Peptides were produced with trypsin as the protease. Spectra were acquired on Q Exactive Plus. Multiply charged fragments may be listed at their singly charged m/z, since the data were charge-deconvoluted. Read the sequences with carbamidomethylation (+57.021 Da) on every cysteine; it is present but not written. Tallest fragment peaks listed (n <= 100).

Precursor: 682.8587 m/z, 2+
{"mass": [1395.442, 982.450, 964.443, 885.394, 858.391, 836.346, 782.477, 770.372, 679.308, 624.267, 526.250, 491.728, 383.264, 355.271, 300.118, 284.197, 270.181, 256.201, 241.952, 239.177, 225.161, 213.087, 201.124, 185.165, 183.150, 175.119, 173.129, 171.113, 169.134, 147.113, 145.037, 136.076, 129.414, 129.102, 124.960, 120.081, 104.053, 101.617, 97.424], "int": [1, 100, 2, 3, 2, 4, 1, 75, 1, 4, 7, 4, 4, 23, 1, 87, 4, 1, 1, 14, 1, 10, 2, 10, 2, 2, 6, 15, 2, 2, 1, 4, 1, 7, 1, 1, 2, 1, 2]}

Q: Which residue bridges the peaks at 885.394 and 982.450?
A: The peaks are 97.056 apart, matching proline (P) with residue mass 97.053.

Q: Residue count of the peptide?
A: 12 amino acid residues.

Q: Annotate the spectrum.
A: 147.113 y1, 526.250 y4, 770.372 y6, 885.394 y7, 982.450 y8, 491.728 y8²⁺, 171.113 b2, 284.197 b3, 383.264 b4, 129.102 y1-H2O, 964.443 y8-H2O, 256.201 a3, 355.271 a4, 213.087 internal PD, 270.181 internal GLV, 624.267 internal PFSYE, 120.081 immonium F, 136.076 immonium Y

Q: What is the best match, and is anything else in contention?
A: LGLVPDPFSYEK [confident, 99%]

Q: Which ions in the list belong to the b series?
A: b2, b3 and b4.

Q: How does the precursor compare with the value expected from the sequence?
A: With a calculated m/z of 682.8585, the error comes to +0.4 ppm.

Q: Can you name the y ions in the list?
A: y1, y4, y6, y7 and y8.

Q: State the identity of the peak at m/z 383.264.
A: The ion at m/z 383.264 is b4, corresponding to the first 4 residues (LGLV), charge 1+.